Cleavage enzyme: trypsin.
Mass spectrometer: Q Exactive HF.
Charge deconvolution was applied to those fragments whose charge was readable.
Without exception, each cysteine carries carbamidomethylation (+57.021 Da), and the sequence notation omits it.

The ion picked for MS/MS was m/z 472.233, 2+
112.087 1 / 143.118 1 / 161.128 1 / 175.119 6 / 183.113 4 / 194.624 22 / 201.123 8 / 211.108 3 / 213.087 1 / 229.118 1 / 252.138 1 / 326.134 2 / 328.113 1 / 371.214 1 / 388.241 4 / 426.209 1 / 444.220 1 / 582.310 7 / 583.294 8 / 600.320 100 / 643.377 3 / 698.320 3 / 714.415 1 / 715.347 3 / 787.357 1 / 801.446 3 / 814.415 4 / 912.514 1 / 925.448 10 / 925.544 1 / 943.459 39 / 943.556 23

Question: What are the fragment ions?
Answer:
175.119,y1 +R
388.241,y3 +GR
252.138,y4²⁺ +D
600.320,y5 +P
715.347,y6 +D
814.415,y7 +V
229.118,b2 +EV
371.214,y3-NH3
582.310,y5-H2O
583.294,y5-NH3
698.320,y6-NH3
211.108,b2-H2O
326.134,b3-H2O
201.123,a2
943.459,precursor
213.087,int DP
328.113,int DPD
426.209,int PDGR
112.087,Imm-R-NH3

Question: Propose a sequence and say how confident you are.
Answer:
- EVDPDGRR (99%)

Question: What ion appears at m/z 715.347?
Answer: At m/z 715.347: y6, corresponding to the last 6 residues (DPDGRR), charge 1+.

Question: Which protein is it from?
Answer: Dynamin-1-like protein (DNM1L, O00429), residues 202 to 209.

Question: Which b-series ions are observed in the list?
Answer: b2.